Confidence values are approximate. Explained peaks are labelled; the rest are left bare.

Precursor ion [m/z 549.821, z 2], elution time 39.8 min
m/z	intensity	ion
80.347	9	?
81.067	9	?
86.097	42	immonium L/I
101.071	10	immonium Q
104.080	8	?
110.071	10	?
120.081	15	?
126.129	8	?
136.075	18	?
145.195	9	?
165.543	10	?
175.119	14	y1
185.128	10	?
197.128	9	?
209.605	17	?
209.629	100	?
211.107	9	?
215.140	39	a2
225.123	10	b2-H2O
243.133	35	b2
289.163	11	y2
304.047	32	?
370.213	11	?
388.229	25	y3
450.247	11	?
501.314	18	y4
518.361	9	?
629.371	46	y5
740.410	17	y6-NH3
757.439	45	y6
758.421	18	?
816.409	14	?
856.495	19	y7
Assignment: ELVQQLVNR
Estimated probability: 90%
Other candidates: none found
Molecular formula: C47H83N15O15 | Bond coverage: 7 of 8 | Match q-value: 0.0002 | Source protein: Uncharacterized protein (TGME49_237180, S8ET73) | Location: 101-109 | Observed mass: 1097.627 Da | Order taken from the database: E1-L2

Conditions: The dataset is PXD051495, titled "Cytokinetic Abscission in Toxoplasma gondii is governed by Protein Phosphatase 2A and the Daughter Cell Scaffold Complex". Species sampled: Toxoplasma gondii. Proteolytic enzyme: trypsin. Recorded on Q Exactive HF.